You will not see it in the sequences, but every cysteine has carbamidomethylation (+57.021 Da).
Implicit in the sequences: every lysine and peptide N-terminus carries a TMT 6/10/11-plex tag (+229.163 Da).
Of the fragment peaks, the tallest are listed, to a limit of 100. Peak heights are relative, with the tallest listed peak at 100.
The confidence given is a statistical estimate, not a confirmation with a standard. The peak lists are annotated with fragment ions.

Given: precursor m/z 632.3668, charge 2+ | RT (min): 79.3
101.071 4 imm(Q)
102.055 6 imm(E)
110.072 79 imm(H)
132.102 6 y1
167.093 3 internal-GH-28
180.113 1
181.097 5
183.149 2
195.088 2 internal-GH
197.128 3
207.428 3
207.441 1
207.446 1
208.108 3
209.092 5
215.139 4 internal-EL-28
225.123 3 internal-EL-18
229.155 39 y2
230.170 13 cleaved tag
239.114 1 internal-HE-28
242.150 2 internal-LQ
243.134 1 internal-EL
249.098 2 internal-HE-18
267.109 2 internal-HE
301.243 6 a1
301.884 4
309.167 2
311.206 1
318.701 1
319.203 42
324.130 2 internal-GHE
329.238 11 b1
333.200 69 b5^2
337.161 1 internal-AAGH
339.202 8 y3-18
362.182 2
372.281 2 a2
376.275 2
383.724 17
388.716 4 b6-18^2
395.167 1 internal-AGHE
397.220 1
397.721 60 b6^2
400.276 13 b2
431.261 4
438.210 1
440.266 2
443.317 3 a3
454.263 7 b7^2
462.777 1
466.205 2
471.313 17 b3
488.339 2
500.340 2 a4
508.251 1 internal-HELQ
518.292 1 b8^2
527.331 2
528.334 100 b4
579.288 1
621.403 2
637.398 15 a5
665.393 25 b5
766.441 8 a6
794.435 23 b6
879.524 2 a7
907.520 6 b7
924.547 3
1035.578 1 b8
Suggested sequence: VAAGHELQPL - near certain
Modifications: only the fixed ones
Monoisotopic mass: 1262.7186 Da
Matched intensity: 82%
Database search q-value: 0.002
Source protein: Gap junction alpha-1 protein (Gja1, P23242)
Residues: 347-356
Observed mass: 1262.719 Da
Cleavage: one end was not made by the enzyme
Residues the ladder does not order: none

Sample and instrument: The sample was sourced from Mus musculus. Conditions of this sample: material: heart; mixed conditions: sexes and strains or genotypes in one TMT set; fraction: 3. Protease: trypsin. Instrument used: Q Exactive HF. Fragmentation used: HCD.